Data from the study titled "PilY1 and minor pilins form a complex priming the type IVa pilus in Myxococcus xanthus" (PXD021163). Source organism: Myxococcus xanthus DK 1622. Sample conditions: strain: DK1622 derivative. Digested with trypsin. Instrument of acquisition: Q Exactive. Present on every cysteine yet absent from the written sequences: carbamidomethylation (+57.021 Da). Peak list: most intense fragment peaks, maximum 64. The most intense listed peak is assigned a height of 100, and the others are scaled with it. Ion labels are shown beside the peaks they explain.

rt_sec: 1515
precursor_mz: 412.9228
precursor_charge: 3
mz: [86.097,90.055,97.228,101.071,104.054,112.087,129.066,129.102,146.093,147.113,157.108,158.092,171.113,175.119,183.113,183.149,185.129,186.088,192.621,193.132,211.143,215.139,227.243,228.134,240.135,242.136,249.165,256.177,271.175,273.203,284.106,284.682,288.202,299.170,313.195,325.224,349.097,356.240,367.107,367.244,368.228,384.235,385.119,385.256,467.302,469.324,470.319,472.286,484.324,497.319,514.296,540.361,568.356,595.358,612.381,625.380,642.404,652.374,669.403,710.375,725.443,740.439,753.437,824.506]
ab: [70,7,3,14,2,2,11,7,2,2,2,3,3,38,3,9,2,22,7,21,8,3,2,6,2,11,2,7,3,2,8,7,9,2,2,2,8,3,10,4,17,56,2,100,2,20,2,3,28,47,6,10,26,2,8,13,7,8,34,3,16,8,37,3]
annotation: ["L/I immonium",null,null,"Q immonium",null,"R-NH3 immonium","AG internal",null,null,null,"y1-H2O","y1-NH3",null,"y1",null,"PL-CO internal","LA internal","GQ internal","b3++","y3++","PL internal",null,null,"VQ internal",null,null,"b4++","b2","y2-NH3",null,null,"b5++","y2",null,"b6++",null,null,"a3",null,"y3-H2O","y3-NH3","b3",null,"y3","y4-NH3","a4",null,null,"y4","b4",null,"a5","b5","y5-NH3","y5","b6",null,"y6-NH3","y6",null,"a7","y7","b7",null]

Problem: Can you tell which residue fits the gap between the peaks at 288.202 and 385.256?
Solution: The distance between the peaks is 97.054, which fits the residue mass of proline (P), 97.053.

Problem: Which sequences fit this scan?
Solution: RVQLAGQVPLR (very high, 99%)

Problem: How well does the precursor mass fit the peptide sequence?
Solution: Expected m/z 412.9227; deviation +0.3 ppm.

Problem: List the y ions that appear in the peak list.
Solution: y1, y2, y3, y4, y5, y6 and y7.

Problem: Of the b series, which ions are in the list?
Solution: b2, b3, b4, b5, b6 and b7.